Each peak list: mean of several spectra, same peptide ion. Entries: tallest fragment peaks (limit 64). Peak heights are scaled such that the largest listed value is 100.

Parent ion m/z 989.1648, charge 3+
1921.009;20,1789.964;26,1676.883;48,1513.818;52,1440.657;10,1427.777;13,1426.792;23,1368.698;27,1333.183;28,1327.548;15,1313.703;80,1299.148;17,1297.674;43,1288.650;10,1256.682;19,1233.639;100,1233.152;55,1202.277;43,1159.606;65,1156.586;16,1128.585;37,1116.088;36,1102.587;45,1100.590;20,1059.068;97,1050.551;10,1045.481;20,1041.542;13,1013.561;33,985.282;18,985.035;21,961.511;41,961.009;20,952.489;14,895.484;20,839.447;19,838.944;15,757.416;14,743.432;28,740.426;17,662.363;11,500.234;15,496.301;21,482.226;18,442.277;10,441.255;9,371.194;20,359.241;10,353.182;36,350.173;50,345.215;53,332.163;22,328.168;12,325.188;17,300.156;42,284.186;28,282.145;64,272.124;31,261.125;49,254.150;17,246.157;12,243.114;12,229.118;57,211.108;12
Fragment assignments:
211.108	b2-H2O
229.118	b2
246.157	y2
272.124	int AAE
282.145	b3-H2O
300.156	b3
328.168	int PVM
353.182	b4-H2O
359.241	y3
371.194	b4
441.255	int PVML
482.226	b5-H2O
496.301	y4
500.234	b5
740.426	y6
757.416	y14²⁺
838.944	y15²⁺
839.447	y15²⁺+i
895.484	y16²⁺
952.489	y17-NH3²⁺
961.009	y17²⁺
961.511	y17²⁺+i
1013.561	y9
1045.481	b10
1050.551	y19-NH3²⁺
1059.068	y19²⁺
1128.585	y10
1233.639	y22²⁺
1256.682	y11
1313.703	y12
1426.792	y13
1427.777	y13+i
1513.818	y14
1676.883	y15
1789.964	y16
1921.009	y17
Rank 1: EVAAEFSN[+0.9840]PVMLYSIGKDSSVMLHLAR - 0.99
Mods: deamidation on N8 | Molecular formula: C131H209N33O41S2 | Intensity explained: 59% | Bonds covered: 18 of 26 | Organism: Escherichia coli | Order taken from the database: E1-V2, F6-N8, P9-V10, S19-V21, M22-L23, A26-R27

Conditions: This sample is of Escherichia coli origin. Tandem mass spectra were obtained by HCD.